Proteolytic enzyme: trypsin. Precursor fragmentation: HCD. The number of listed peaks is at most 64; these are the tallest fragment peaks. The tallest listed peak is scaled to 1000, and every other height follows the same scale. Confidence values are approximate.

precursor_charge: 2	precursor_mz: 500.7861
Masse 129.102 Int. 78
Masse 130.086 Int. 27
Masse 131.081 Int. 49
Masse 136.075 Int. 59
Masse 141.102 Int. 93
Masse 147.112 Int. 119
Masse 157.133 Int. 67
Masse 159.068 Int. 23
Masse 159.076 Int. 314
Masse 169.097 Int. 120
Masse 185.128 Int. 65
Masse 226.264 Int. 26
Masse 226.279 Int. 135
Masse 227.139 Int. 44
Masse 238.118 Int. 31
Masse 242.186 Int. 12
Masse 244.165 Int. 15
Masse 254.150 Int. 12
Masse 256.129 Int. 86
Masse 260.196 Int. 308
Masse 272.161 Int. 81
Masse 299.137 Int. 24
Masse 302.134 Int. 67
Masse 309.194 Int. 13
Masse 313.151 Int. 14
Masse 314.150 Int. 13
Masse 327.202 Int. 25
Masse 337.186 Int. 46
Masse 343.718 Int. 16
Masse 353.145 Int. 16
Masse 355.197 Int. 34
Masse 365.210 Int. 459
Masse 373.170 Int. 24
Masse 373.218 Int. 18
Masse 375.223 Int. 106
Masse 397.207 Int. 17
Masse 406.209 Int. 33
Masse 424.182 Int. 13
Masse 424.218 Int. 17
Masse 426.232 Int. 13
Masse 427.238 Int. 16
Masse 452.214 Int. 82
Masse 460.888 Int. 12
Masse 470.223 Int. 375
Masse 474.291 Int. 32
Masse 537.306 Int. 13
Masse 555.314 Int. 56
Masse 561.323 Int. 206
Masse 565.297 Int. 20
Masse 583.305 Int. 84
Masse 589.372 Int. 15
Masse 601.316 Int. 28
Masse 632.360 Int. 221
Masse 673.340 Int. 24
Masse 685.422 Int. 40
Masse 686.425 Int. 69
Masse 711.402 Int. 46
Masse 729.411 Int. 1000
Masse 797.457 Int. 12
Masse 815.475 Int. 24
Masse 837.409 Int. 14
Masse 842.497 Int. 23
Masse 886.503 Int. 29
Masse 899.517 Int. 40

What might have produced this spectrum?
TGLPASVDLK - 0.99

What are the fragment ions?
129.102,y1-H2O
130.086,y1-NH3
131.081,a2
141.102,internal-PA-CO
147.112,y1
159.076,b2
169.097,internal-PA
238.118,internal-PAS-H2O
242.186,y2-H2O
244.165,a3
254.150,b3-H2O
256.129,internal-PAS
260.196,y2
272.161,b3
302.134,internal-SVD
355.197,internal-PASV
365.210,y7 2+
373.170,internal-ASVD
375.223,y3
470.223,internal-PASVD
474.291,y4
561.323,y5
583.305,internal-PASVDL
632.360,y6
711.402,y7-H2O
729.411,y7
842.497,y8
899.517,y9

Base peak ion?
The signal at m/z 729.411 corresponds to y7, namely the last 7 residues (PASVDLK), charge 1+.

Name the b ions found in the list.
b2 and b3.